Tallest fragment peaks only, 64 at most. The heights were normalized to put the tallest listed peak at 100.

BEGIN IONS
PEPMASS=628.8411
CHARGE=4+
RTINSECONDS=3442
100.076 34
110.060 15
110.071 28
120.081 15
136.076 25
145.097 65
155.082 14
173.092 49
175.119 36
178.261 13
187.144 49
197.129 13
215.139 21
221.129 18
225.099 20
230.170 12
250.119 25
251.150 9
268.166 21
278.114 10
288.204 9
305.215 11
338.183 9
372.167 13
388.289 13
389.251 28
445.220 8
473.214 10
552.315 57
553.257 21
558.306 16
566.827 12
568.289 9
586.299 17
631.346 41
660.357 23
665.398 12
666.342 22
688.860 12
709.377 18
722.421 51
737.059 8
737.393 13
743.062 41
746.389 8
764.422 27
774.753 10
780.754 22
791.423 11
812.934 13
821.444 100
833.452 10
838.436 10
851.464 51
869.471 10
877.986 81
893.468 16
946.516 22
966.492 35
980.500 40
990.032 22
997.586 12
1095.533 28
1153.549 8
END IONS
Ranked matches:
1) ATLTFSHLNK[TMTpro]EDEGLYTIR | firm
Chemical formula: C106[13C]7H179N27[15N]2O35
Matched intensity: 75%
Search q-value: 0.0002
Protein match: Myomesin-1 (Myom1, Q62234)
Neutral mass: 2511.335 Da
Ion assignments: Imm-H at 110.071 | Imm-F at 120.081 | Imm-Y at 136.076 | a2 at 145.097 | b2-H2O at 155.082 | b2 at 173.092 | y1 at 175.119 | int(TL-CO) at 187.144 | int(TL-H2O) at 197.129 | int(TL) at 215.139 | int(SH) at 225.099 | int(HL) at 251.150 | b3-H2O at 268.166 | y2 at 288.204 | whole tag at 305.215 | int(SHL) at 338.183 | int(FSH) at 372.167 | y3 at 389.251 | int(TFSH) at 473.214 | y4 at 552.315 | y13+++ at 631.346 | y14+++ at 660.357 | y5 at 665.398 | y15+++ at 709.377 | y6 at 722.421 | y16+++ at 743.062 | y10++ at 764.422 | y17+++ at 780.754 | int(NK[TMTpro]ED) at 791.423 | y11-NH3++ at 812.934 | y11++ at 821.444 | y7-H2O at 833.452 | y7 at 851.464 | y12-NH3++ at 869.471 | y12++ at 877.986 | y13++ at 946.516 | y8 at 966.492 | y14++ at 990.032 | y9 at 1095.533

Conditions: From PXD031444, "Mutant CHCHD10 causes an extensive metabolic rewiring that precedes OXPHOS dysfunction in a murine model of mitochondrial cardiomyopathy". Sample from Mus musculus. Enzyme: trypsin. The instrument was Orbitrap Fusion Lumos, and the fragmentation method was HCD.